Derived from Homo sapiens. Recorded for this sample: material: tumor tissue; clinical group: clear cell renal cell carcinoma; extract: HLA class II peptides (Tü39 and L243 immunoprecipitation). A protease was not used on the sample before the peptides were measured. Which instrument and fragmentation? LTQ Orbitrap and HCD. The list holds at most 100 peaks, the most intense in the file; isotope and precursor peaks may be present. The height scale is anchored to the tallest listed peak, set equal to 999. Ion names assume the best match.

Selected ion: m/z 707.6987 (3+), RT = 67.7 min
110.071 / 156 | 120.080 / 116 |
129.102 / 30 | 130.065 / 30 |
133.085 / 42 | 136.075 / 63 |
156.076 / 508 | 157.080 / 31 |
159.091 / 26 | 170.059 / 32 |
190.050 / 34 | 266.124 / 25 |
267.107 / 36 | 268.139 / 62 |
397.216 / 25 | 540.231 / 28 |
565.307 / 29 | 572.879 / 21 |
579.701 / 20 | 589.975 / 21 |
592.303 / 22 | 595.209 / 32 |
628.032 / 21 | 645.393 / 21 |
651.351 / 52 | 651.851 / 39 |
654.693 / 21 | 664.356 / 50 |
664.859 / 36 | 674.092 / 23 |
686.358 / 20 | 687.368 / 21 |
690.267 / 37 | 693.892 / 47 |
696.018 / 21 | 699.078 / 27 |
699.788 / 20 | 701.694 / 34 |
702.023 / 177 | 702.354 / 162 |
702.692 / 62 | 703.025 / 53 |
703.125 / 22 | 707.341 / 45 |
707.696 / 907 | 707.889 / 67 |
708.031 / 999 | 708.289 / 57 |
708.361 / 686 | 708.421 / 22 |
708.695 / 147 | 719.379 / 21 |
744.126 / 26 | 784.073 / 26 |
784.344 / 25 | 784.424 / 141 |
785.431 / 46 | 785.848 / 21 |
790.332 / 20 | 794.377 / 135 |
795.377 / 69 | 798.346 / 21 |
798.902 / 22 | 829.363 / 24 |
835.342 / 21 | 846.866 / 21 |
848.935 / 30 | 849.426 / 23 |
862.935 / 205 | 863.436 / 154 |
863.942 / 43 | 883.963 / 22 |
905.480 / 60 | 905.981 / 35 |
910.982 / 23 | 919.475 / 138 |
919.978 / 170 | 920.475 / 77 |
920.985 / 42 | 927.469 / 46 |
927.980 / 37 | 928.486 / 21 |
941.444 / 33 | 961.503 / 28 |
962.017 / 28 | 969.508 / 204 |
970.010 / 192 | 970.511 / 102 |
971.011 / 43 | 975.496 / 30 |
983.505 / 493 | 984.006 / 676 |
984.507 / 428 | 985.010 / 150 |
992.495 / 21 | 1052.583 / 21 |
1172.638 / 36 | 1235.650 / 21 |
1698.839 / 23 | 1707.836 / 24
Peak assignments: 156.076 y1 +H, 397.216 y3 +LQ, 1052.583 y9, 664.356 y11++ +FQ, 883.963 y15++, 927.469 y16++ +S, 268.139 b2 +[Gln->pyro-Glu]-QR, 565.307 b5 +SPL, 794.377 b7 +ND, 941.444 b8 +F, 719.379 b12++, 862.935 b15++ +GTE, 919.475 b16++ +L, 983.505 b17++ +Q, 266.124 y2-H2O, 267.107 y2-NH3, 1707.836 b15-NH3, 701.694 precursor-H2O+++, 702.023 precursor-NH3+++, 707.696 precursor+++, 110.071 Imm-H, 120.080 Imm-F, 157.080 y1 13C, 664.859 y11++ 13C, 702.354 precursor-NH3+++ 13C, 702.692 precursor-NH3+++ 13C2, 703.025 precursor-NH3+++ 13C3, 708.031 precursor+++ 13C, 708.361 precursor+++ 13C2, 708.695 precursor+++ 13C3, 795.377 b7 13C, 863.436 b15++ 13C, 863.942 b15++ 13C2, 919.978 b16++ 13C, 920.475 b16++ 13C2, 920.985 b16++ 13C3, 927.980 y16++ 13C, 928.486 y16++ 13C2, 984.006 b17++ 13C, 984.507 b17++ 13C2, 985.010 b17++ 13C3
Likeliest peptide: [Gln->pyro-Glu]-QRSPLNDFQVLRGTELQH (confidence 0.99)
Modified residues: cyclisation to pyroglutamate on the N-terminus; Calculated mass: 2120.0763 Da; Matched intensity: 76%; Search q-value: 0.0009; Source protein: Hepatocyte growth factor-like protein (MST1, P26927); Position in protein: 19-36; Organism: Homo sapiens; Stretches of unproven order: Q1-R2, P4-L5, N6-D7, V10-R12, G13-E15